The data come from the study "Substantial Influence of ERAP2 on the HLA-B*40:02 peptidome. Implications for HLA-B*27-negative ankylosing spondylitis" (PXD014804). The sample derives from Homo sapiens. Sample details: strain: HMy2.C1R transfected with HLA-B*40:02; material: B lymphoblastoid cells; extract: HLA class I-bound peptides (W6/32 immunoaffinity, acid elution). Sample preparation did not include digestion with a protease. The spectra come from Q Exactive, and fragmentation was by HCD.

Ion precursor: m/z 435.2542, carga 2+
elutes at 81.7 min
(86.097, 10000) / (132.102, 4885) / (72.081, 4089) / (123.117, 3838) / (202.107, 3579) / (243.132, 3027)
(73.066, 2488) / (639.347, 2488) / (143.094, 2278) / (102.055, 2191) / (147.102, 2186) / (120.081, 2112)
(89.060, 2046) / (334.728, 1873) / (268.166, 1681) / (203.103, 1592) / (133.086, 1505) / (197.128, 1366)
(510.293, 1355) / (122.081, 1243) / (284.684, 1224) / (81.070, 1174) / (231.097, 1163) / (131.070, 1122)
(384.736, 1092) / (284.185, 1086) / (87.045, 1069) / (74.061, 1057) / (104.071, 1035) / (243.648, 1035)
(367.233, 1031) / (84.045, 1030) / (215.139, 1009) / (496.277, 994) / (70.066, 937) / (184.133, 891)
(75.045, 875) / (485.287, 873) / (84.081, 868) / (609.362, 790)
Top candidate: LPGEIVEI
Certainty: 0.65
Next best: LEPVAVEL (0.05); other (0.30)
More than one sequence is compatible with the scan.
Fragment matches (first sequence): immonium L/I 86.097, y1 132.102, immonium V 72.081, y2-H2O 243.132, immonium E 102.055, b3 268.166, b5 510.293, immonium E-H2O 84.045, int. PGEIV 496.277, immonium P 70.066, b6 609.362